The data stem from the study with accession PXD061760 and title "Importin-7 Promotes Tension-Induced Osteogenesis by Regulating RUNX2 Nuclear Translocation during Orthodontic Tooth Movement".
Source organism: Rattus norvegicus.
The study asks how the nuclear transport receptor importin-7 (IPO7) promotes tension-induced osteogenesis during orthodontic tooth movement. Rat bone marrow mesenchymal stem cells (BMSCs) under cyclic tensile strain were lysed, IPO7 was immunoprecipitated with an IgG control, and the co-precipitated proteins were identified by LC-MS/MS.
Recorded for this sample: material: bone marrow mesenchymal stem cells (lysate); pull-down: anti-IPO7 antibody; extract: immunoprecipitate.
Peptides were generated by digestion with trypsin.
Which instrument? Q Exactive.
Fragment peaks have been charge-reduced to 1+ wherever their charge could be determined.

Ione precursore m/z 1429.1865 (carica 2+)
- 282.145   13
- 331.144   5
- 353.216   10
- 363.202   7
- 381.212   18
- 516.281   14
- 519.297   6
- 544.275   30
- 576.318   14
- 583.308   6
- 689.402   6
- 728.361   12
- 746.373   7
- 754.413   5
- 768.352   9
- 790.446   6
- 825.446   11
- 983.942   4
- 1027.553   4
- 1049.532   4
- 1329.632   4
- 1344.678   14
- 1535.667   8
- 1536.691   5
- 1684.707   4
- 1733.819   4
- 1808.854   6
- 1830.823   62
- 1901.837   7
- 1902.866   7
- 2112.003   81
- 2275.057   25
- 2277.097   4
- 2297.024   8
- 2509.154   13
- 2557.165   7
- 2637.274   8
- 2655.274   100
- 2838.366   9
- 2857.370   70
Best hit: TTPPSVYPLAPGC[Carbamidomethyl]GDTTGSSVTLGC[Carbamidomethyl]LVK with a sodium ion in place of a proton (+21.982 Da); the site is not settled (confidence 40%) or something unlisted (confidence 60%)
Precursor neutral mass: 2856.358 Da
Peak labels: 282.15 b3-H2O; 331.14 int(LGC[Carbamidomethyl]); 381.21 int(PPSV); 519.30 y4; 544.28 int(PPSVY); 576.32 y5; 583.31 b6; 689.40 y6; 728.36 b7-H2O; 746.37 b7; 790.45 y7; 1027.55 b10; 1535.67 b15; 1830.82 y18; 1901.84 y19; 2112.00 y21; 2275.06 y22; 2637.27 y26-H2O; 2655.27 y26; 2857.37 parent